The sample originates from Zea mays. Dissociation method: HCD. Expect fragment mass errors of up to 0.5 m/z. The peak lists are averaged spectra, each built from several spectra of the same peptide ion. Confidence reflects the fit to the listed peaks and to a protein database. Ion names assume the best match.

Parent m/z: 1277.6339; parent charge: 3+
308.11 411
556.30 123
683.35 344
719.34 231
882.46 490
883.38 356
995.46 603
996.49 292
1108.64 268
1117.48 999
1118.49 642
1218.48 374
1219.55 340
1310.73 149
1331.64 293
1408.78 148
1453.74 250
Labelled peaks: 719.34 [y6]; 1117.48 [y10]; 1218.48 [y11 +T]; 1331.64 [y12 +L]; 308.11 [b3 +IGH]; 683.35 [b6 +FVE]; 882.46 [b8 +AQ]; 1108.64 [b10 +IL]; 995.46 [b9 or y18++]; 883.38 [b8 iso1]; 1118.49 [y10 iso1]; 1219.55 [y11 iso1]
Proposed peptides:
* IGHFVEAQILEAVGVDYVDESEVLTPADDAHHINK: 90%
Molecular formula: C170H260N44O57
Calculated monoisotopic mass: 3829.8799 Da
Intensity explained: 85%
Stretches of unproven order: I1-H3, F4-E6, A7-Q8, E11-V23, P26-D29, A30-K35